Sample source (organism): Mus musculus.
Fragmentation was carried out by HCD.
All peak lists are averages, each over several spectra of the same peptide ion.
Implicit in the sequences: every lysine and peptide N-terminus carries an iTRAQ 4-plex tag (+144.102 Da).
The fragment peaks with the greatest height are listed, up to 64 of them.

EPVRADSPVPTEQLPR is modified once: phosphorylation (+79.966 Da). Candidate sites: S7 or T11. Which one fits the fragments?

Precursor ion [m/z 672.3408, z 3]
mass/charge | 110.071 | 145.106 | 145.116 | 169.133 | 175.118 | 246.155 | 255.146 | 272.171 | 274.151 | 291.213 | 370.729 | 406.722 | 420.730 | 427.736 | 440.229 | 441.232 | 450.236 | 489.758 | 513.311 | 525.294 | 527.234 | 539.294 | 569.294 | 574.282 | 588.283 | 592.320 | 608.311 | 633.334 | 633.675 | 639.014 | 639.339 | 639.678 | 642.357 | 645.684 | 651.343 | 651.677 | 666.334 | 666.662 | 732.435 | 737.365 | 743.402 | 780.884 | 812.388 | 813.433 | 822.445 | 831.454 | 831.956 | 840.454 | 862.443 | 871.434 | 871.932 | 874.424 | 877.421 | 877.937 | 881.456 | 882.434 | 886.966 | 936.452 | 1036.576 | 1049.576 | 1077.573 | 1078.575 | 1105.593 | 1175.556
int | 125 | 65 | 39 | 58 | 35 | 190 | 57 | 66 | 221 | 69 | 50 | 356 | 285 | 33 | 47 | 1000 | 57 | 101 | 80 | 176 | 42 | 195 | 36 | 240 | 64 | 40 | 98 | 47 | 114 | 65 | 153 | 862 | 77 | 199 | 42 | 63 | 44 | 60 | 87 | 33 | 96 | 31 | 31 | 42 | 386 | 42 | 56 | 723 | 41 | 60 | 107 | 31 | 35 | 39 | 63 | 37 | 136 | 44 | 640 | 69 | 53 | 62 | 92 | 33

Position of the modification: S7. Written out: EPVRADS(ph)PVPTEQLPR. The assignment to S7 agrees with y7²⁺ at 420.730, y7 at 840.454 and y9 at 1036.576, while the assignment to T11 does not.

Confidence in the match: 0.99
Assignments:
m/z 145.106: cleaved tag
m/z 175.118: y1
m/z 246.155: a1
m/z 255.146: y2-NH3
m/z 272.171: y2
m/z 274.151: b1
m/z 406.722: b6²⁺
m/z 420.730: y7²⁺
m/z 441.232: b7-H3PO4²⁺
m/z 489.758: b8-H3PO4²⁺
m/z 513.311: y4
m/z 539.294: b9-H3PO4²⁺
m/z 569.294: int PTEQL
m/z 588.283: b9²⁺
m/z 639.678: parent-H3PO4³⁺
m/z 642.357: y5
m/z 666.334: parent-H2O³⁺
m/z 666.662: parent-NH3³⁺
m/z 743.402: y6
m/z 822.445: y7-H2O
m/z 840.454: y7
m/z 871.434: y15²⁺
m/z 871.932: y15²⁺ M+1
m/z 881.456: b7-H3PO4
m/z 1036.576: y9
m/z 1077.573: b9-H3PO4
m/z 1078.575: b9-H3PO4 M+1
m/z 1105.593: y10-H3PO4
m/z 1175.556: b9